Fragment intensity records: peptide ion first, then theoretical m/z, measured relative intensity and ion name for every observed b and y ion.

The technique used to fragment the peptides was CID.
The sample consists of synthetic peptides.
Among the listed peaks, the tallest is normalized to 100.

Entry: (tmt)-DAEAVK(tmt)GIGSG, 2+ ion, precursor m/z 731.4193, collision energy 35
333.177=1 = y4+
345.197=20 = b1+
390.198=2 = y5+
416.234=14 = b2+
523.806=1 = y9++
536.824=60 = b6++
545.277=38 = b3+
559.324=3 = y10++
565.335=92 = b7++
616.314=32 = b4+
621.877=97 = b8++
650.387=62 = b9++
693.903=100 = b10++
715.382=30 = b5+
747.456=27 = y6+
846.525=26 = y7+
917.562=27 = y8+
1046.604=14 = y9+
1072.640=4 = b6+
1117.641=27 = y10+
1129.662=2 = b7+

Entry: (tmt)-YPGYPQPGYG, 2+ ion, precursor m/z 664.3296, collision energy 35
239.103=3 = y2+
393.177=61 = y4+
547.308=1 = b3+
618.288=28 = y6+
710.371=37 = b4+
807.424=1 = b5+
935.482=100 = b6+
1089.557=6 = b8+

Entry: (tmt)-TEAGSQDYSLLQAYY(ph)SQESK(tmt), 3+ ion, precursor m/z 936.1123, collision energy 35
331.218=2 = b1+
360.708=2 = y4++
376.276=46 = y1+
404.224=2 = y5++
460.260=10 = b2+
463.308=48 = y2+
531.298=6 = b3+
588.319=10 = b4+
592.350=31 = y3+
607.271=15 = y7++
642.789=15 = y8++
675.351=12 = b5+
706.818=21 = y9++
720.409=25 = y4+
763.360=27 = y10++
803.410=19 = b6+
807.441=100 = y5+
819.903=8 = y11++
863.419=8 = y12++
918.437=63 = b7+
944.950=4 = y13++
1002.464=6 = y14++
1050.471=65 = y6+
1066.493=4 = y15++
1081.500=35 = b8+
1138.520=4 = y17++
1168.532=23 = b9+
1174.038=48 = y18++
1213.534=65 = y7+
1238.560=4 = y19++
1281.616=40 = b10+
1284.571=46 = y8+
1394.700=50 = b11+
1412.630=4 = y9+
1522.759=33 = b12+
1525.714=2 = y10+
1593.796=19 = b13+
1756.859=6 = b14+

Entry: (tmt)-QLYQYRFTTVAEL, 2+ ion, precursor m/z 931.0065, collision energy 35
358.229=9 = b1+
431.250=2 = y4+
468.761=1 = y8++
471.313=9 = b2+
532.298=4 = y5+
541.303=8 = b6++
550.293=1 = y9++
614.322=15 = y10++
634.376=7 = b3+
665.361=2 = b8++
715.885=20 = b9++
762.435=9 = b4+
765.419=45 = b10++
780.414=4 = y7+
800.938=50 = b11++
865.459=100 = b12++
936.515=1 = y8+
1081.599=3 = b6+
1099.578=6 = y9+
1227.637=5 = y10+
1228.668=7 = b7+
1329.715=5 = b8+
1390.700=12 = y11+
1430.763=2 = b9+
1503.784=10 = y12+
1529.831=1 = b10+
1600.869=2 = b11+

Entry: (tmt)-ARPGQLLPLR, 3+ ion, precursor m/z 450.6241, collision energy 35
175.119=32 = y1+
193.132=1 = y3++
229.158=4 = b2++
249.674=3 = y4++
288.203=2 = y2+
301.207=1 = b1+
306.195=5 = b4++
370.245=7 = y6++
385.256=42 = y3+
426.766=30 = b6++
457.308=2 = b2+
483.308=90 = b7++
498.340=19 = y4+
531.835=68 = b8++
588.377=100 = b9++
611.424=22 = y5+
739.482=6 = y6+
796.504=1 = y7+
852.525=2 = b6+
893.557=6 = y8+
965.609=4 = b7+

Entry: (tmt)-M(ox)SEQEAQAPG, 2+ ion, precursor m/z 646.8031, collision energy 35
244.129=8 = y3+
372.188=2 = y4+
443.225=1 = y5+
572.267=3 = y6+
593.280=20 = b3+
721.339=1 = b4+
850.381=2 = b5+
921.419=2 = b6+
1049.477=23 = b7+
1120.514=100 = b8+

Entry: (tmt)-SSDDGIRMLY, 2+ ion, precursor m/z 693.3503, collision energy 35
295.165=1 = y2+
317.202=4 = b1+
376.710=1 = y6++
404.234=3 = b2+
480.751=25 = b7++
491.737=1 = y8++
519.261=50 = b3+
535.253=1 = y9++
546.271=14 = b8++
582.307=3 = y4+
602.813=49 = b9++
634.288=94 = b4+
752.412=100 = y6+
804.394=7 = b6+
867.439=42 = y7+
960.495=1 = b7+
982.466=2 = y8+
1069.498=4 = y9+

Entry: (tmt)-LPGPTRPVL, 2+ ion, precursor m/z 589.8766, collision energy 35
231.170=2 = y2+
328.223=2 = y3+
343.254=42 = b1+
418.753=2 = y8++
426.269=19 = b6++
474.795=1 = b7++
497.328=3 = b3+
524.329=10 = b8++
682.425=2 = y6+
695.429=2 = b5+
739.446=3 = y7+
836.499=100 = y8+
851.530=2 = b6+

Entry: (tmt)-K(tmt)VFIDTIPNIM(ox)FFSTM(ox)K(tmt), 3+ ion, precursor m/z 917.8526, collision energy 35
376.276=4 = y1+
417.286=2 = b3++
473.828=2 = b4++
523.311=3 = y2+
531.342=34 = b5++
581.865=38 = b6++
624.359=17 = y3+
633.327=1 = y8++
638.407=95 = b7++
686.497=2 = b2+
711.391=14 = y4+
738.875=100 = y10++
743.955=11 = b9++
795.417=3 = y11++
800.497=22 = b10++
833.565=2 = b3+
858.459=12 = y5+
874.015=16 = b11++
946.649=1 = b4+
947.549=14 = b12++
1005.528=9 = y6+
1021.083=18 = b13++
1061.676=3 = b5+
1064.599=6 = b14++
1115.123=2 = b15++
1152.563=11 = y7+
1162.724=6 = b6+
1188.641=8 = b16++
1265.647=2 = y8+
1275.808=58 = b7+
1379.690=2 = y9+
1476.743=43 = y10+
1486.903=2 = b9+
1599.987=1 = b10+
1690.875=3 = y12+

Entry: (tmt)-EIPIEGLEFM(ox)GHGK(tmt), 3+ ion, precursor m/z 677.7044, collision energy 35
285.682=25 = y3++
314.192=12 = y4++
359.213=12 = b1+
376.276=12 = y1+
433.297=100 = y2+
461.244=50 = y6++
472.297=38 = b2+
570.356=25 = y3+
610.818=38 = y9++
627.378=75 = y4+
682.434=12 = b4+
774.413=12 = y5+
780.408=38 = y12++
799.908=25 = b12++
811.476=38 = b5+
828.419=12 = b13++
868.498=38 = b6+
981.582=12 = b7+
1110.624=50 = b8+